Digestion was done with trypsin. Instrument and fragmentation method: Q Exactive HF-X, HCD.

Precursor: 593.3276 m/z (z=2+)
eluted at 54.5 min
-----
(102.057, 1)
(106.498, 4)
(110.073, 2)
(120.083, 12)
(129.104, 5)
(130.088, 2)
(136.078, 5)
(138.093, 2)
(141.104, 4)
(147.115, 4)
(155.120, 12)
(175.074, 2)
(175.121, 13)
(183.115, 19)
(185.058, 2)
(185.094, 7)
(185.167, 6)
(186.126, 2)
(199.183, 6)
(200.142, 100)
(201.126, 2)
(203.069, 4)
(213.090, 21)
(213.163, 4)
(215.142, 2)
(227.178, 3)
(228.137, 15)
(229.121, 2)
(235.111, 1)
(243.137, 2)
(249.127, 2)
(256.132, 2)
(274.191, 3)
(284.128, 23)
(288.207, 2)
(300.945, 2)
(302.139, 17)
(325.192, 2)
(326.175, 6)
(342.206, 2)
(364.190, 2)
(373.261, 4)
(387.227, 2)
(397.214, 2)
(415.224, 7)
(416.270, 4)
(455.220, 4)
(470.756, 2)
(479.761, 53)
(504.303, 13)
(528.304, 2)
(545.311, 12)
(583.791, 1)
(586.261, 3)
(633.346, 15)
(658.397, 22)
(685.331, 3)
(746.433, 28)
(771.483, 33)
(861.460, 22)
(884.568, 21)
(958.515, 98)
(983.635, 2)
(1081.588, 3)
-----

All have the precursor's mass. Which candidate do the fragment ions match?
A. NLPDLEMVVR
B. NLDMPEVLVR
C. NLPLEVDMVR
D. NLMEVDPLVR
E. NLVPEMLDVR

Select A (NLPDLEMVVR).

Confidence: 99%
Peak labels:
175.121: y1
274.191: y2
373.261: y3
504.303: y4
633.346: y5
746.433: y6
861.460: y7
958.515: y8
479.761: y8++
228.137: b2
325.192: b3
470.756: y8-H2O++
200.142: a2
185.094: PD-CO internal
201.126: DL-CO internal
213.090: PD internal
215.142: LE-CO internal
229.121: DL internal
243.137: LE internal
326.175: LPD internal
455.220: PDLE internal
586.261: PDLEM internal
685.331: PDLEMV internal
102.057: imm E